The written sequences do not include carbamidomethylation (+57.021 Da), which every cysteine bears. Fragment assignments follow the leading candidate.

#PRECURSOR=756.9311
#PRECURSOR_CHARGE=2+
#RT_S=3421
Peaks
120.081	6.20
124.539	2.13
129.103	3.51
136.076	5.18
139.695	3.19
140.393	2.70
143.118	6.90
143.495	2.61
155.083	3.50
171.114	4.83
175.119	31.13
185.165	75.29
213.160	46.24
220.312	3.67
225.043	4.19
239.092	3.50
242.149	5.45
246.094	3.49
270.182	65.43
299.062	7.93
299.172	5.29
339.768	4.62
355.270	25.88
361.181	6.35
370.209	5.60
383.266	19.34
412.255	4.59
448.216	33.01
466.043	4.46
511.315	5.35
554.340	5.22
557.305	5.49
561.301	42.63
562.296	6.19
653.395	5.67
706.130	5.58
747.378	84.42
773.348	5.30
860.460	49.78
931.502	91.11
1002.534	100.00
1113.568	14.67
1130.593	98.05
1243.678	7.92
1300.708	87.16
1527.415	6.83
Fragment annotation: 175.119 y1 +R, 361.181 y3 +AD, 448.216 y4 +S, 561.301 y5 +L, 747.378 y6 +W, 860.460 y7 +L, 931.502 y8 +A, 1002.534 y9 +A, 1130.593 y10 +Q, 1243.678 y11 +L, 1300.708 y12 +G, 213.160 b2 +LV, 270.182 b3 +G, 383.266 b4 +L, 511.315 b5 +Q, 653.395 b7 +AA, 1113.568 y10-NH3, 185.165 a2, 355.270 a4, 143.118 internal-GL-CO, 171.114 internal-GL, 242.149 internal-LQ, 299.172 internal-GLQ, 370.209 internal-GLQA
Sequence: LVGLQAALWLSADR [99%]
Modified residues: none
Molecular formula: C69H113N19O19
Calculated monoisotopic mass: 1511.8460 Da
Organism: Homo sapiens
Neutral mass: 1511.848 Da

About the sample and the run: Sample organism: Homo sapiens. The protease here was trypsin. Tandem mass spectra were obtained by HCD.